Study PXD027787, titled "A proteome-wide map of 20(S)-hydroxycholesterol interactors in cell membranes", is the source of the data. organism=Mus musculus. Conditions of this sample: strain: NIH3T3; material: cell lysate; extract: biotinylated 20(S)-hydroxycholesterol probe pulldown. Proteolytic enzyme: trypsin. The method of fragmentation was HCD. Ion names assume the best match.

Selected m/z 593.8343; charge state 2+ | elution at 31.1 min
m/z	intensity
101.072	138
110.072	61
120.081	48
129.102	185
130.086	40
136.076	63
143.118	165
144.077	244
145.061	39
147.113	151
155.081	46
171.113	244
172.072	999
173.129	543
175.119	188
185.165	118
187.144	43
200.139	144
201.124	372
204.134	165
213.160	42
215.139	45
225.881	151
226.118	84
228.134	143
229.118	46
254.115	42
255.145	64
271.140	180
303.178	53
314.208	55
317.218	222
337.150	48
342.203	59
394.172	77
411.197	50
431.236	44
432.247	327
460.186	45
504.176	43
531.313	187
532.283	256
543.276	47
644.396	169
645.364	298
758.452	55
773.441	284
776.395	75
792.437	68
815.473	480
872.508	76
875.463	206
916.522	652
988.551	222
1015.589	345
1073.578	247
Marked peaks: [(147.113, "y(1) +K"), (204.134, "y(2) +G"), (317.218, "y(3) +I"), (432.247, "y(4) +D"), (531.313, "y(5) +V"), (644.396, "y(6) +L"), (773.441, "y(7) +E"), (872.508, "y(8) +V"), (1073.578, "y(11) +GGS"), (171.113, "b(2) +LG"), (228.134, "b(3) +G"), (543.276, "b(6) +SVE"), (129.102, "y(1)-18"), (130.086, "y(1)-17"), (143.118, "a(2)"), (200.139, "a(3)"), (342.203, "int. VEL")]
Candidate sequences:
1) LGGSVELVDIGK (probable)
Molecular formula: C52H91N13O18
Theoretical neutral mass: 1185.6605 Da
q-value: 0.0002
Order not fixed by the main ion series: none